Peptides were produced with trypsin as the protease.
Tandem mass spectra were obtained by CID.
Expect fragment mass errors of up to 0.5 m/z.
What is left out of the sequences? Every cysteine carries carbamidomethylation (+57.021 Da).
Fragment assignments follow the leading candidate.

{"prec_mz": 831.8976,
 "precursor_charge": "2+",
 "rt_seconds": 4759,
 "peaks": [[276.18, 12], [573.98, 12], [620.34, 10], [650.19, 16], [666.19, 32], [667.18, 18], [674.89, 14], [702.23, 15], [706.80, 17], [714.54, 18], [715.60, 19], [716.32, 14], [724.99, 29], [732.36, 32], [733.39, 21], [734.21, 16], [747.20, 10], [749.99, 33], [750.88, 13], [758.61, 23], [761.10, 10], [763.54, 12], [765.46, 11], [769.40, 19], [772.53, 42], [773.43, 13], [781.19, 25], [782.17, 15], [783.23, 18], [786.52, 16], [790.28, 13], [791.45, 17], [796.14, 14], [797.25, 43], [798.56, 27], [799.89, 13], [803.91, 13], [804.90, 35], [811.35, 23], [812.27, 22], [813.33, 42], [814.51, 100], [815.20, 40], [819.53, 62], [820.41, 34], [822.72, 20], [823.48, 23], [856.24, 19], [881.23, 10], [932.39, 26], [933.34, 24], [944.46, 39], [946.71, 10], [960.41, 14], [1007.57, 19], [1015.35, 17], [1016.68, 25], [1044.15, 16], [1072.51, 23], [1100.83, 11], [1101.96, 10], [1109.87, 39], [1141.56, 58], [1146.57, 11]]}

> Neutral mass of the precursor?
The value is 1661.781 Da, the product of (m/z − 1.00728) and 2.

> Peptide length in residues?
It contains 14 residues.

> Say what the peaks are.
620.34 [a6], 650.19 [y5], 702.23 [b7-17], 758.61 [y13^2+], 797.25 [y6], 944.46 [y7], 1015.35 [y8], 1072.51 [y9]

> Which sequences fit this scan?
FSLNEGAFFEQFAR
P(correct): 0.99

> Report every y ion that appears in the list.
y5, y6, y7, y8, y9 and y13.